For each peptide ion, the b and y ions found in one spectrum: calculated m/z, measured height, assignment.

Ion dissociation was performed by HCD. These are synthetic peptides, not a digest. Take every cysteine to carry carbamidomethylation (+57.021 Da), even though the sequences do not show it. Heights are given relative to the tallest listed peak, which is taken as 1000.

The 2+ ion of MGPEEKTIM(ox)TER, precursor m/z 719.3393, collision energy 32
625.308: 1000 (y10^2), 653.819: 910 (y11^2), 766.376: 640 (y6), 894.471: 470 (y7), 1023.514: 320 (y8)
175.119: 300 (y1), 665.329: 260 (y5), 286.122: 190 (b3), 552.245: 180 (y4), 415.165: 140 (b4)
544.207: 140 (b5), 1152.557: 140 (y9), 405.209: 130 (y3), 672.302: 110 (b6), 773.350: 110 (b7)
512.261: 90 (y8^2), 189.069: 70 (b2), 1249.609: 70 (y10), 304.162: 60 (y2), 576.782: 60 (y9^2)
886.434: 60 (b8), 1306.631: 50 (y11), 447.739: 40 (y7^2), 1263.560: 40 (b11)

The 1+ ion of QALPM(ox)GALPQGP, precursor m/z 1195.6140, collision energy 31
398.203: 1000 (y4), 685.334: 410 (b7), 798.418: 340 (b8), 883.434: 320 (y9), 511.287: 230 (y5)
614.297: 130 (b6), 313.187: 90 (b3), 557.275: 70 (b5), 301.151: 60 (y3), 410.240: 30 (b4)
786.381: 30 (y8), 116.071: 20 (y1), 200.103: 20 (b2), 639.346: 20 (y7)

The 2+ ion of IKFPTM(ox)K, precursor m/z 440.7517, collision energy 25
639.317: 1000 (y5), 492.249: 350 (y4), 384.210: 330 (y6^2), 242.186: 250 (b2), 389.255: 140 (b3)
767.412: 110 (y6), 294.148: 40 (y2), 395.196: 40 (y3), 147.113: 20 (y1), 320.162: 10 (y5^2)

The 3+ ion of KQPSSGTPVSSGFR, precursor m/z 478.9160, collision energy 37
553.273: 1000 (y5), 652.341: 290 (y6), 749.394: 240 (y7), 466.241: 170 (y4), 686.347: 130 (b7)
175.119: 120 (y1), 379.209: 90 (y3), 375.201: 70 (y7^2), 585.299: 60 (b6), 257.161: 50 (b2)
322.187: 20 (y2), 528.278: 20 (b5), 441.246: 10 (b4)

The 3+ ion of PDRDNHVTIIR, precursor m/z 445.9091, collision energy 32
502.335: 1000 (y4), 368.162: 460 (b6^2), 601.403: 330 (y5), 735.317: 330 (b6), 175.119: 270 (y1)
598.258: 170 (b5), 401.287: 120 (y3), 484.215: 90 (b4), 619.834: 80 (y10^2), 288.203: 60 (y2)
417.696: 60 (b7^2), 369.735: 50 (y6^2), 426.756: 30 (y7^2), 562.320: 30 (y9^2), 213.087: 20 (b2)
468.220: 20 (b8^2)

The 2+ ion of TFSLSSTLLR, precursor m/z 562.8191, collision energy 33
876.515: 1000 (y8), 676.399: 490 (y6), 249.123: 300 (b2), 789.483: 200 (y7), 589.367: 150 (y5)
336.155: 110 (b3), 175.119: 60 (y1), 502.335: 40 (y4), 288.203: 20 (y2), 401.287: 20 (y3)
1023.583: 20 (y9)

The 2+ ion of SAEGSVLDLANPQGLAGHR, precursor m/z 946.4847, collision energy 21
835.453: 1000 (y8), 949.496: 700 (y9), 1020.533: 440 (y10), 1248.644: 440 (y12), 1133.617: 430 (y11)
1057.516: 420 (b11), 759.352: 390 (b8), 802.929: 290 (y16^2), 1361.728: 260 (y13), 867.450: 220 (y17^2)
943.473: 210 (b10), 440.236: 190 (y4), 872.436: 180 (b9), 175.119: 150 (y1), 369.199: 140 (y3)
610.342: 140 (y6), 531.241: 110 (b6), 1523.770: 100 (b16), 644.325: 90 (b7), 681.368: 90 (y13^2)
1717.850: 90 (b18)

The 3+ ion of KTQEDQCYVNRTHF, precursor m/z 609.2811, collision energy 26
849.370: 1000 (y13^2), 830.878: 396 (b13^2), 674.337: 354 (y5), 798.847: 344 (y12^2), 773.405: 302 (y6)
762.349: 281 (b12^2), 612.783: 250 (y9^2), 166.086: 219 (y1), 734.817: 198 (y11^2), 602.278: 177 (b5)
303.145: 135 (y2), 890.367: 135 (b7), 670.296: 125 (y10^2), 730.337: 125 (b6), 936.469: 125 (y7)
445.687: 104 (b7^2), 230.150: 73 (b2), 387.206: 73 (y6^2), 548.753: 73 (y8^2), 711.825: 73 (b11^2)
365.672: 62 (b6^2), 468.738: 62 (y7^2), 1053.431: 62 (b8), 404.193: 42 (y3), 487.251: 42 (b4)
337.672: 31 (y5^2), 358.208: 31 (b3), 527.219: 31 (b8^2), 1096.499: 31 (y8), 576.753: 21 (b9^2)

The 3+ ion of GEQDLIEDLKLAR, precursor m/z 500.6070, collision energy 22
657.375: 1000 (y11^2), 593.346: 770 (y10^2), 187.071: 550 (b2), 479.290: 430 (y8^2), 422.748: 240 (y7^2)
535.832: 230 (y9^2), 300.713: 110 (y5^2), 315.130: 110 (b3), 358.227: 50 (y6^2), 430.157: 50 (b4)
543.241: 40 (b5), 359.240: 30 (y3), 844.489: 30 (y7), 487.335: 20 (y4), 600.419: 10 (y5)
656.325: 10 (b6), 715.446: 10 (y6)